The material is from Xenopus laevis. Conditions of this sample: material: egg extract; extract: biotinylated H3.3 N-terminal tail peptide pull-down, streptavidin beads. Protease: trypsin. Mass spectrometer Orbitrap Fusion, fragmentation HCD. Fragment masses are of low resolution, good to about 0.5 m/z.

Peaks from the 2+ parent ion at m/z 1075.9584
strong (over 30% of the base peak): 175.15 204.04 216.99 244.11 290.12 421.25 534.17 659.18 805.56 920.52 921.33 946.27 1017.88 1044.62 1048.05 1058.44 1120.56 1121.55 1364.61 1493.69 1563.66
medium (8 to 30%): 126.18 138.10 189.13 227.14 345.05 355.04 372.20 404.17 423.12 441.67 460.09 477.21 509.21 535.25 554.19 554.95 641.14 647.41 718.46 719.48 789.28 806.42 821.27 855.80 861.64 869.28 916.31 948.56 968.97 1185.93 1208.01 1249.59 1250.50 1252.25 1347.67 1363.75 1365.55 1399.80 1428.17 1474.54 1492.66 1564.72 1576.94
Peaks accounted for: 175.15 y1 +R, 290.12 y2 +D, 421.25 y3 +M, 534.17 y4 +L, 647.41 y5 +I, 718.46 y6 +A, 805.56 y7 +S, 920.52 y8 +D, 1120.56 y10 +AE, 1249.59 y11 +E, 1363.75 y12 +N, 1492.66 y13 +E, 1563.66 y14 +A, 216.99 b2 +SE, 345.05 b3 +Q, 460.09 b4 +D, 659.18 b6 +QA, 404.17 y3-NH3, 641.14 b6-H2O, 189.13 a2, 535.25 y4 13C, 719.48 y6 13C, 921.33 y8 13C, 1250.50 y11 13C, 1564.72 y14 13C
Candidate peptides:
1) SEQDQAENEAEDSAILMDR [firm]
Modified residues: none; Molecular formula: C84H135N25O39S; Calculated monoisotopic mass: 2149.9070 Da; Error: -2.2 ppm; Matched intensity: 42%; Neutral mass: 2149.902 Da